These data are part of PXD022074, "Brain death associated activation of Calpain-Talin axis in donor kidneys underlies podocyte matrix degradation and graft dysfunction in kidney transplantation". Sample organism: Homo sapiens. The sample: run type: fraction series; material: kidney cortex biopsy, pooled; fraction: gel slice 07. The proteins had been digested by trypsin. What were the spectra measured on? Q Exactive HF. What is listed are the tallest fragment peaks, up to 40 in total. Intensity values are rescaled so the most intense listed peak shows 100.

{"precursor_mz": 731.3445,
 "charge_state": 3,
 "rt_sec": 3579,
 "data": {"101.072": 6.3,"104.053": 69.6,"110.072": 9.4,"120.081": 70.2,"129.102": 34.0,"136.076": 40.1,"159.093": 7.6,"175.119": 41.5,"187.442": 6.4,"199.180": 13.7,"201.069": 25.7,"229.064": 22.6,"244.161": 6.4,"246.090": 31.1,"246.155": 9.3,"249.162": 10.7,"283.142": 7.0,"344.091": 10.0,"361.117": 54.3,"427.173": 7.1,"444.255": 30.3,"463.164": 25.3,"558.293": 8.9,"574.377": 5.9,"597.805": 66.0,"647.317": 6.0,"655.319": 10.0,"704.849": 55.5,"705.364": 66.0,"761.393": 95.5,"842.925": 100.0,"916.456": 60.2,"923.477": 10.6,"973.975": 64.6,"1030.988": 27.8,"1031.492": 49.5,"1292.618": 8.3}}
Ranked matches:
#1 MNDFYIVDRDAFFNPATR	0.99
Elemental formula: C99H142N26O29S
Calculated monoisotopic mass: 2191.0157 Da
Precursor mass error: -1.8 ppm
Intensity explained: 85%
Bonds covered: 13 of 17
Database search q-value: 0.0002
Taxon: Homo sapiens
Assigned peaks: 104.053 -> immonium M, 120.081 -> immonium F, 136.076 -> immonium Y, 175.119 -> y1, 229.064 -> b2-17, 246.090 -> b2, 283.142 -> NPA internal, 344.091 -> b3-17, 361.117 -> b3, 444.255 -> y4, 558.293 -> y5, 597.805 -> y10^2, 655.319 -> y11^2, 704.849 -> y12^2, 705.364 -> y6, 761.393 -> y13^2, 842.925 -> y14^2, 916.456 -> y15^2, 923.477 -> y8, 973.975 -> y16^2, 1030.988 -> y17^2, 1031.492 -> y17^2 M+1, 1292.618 -> y11-17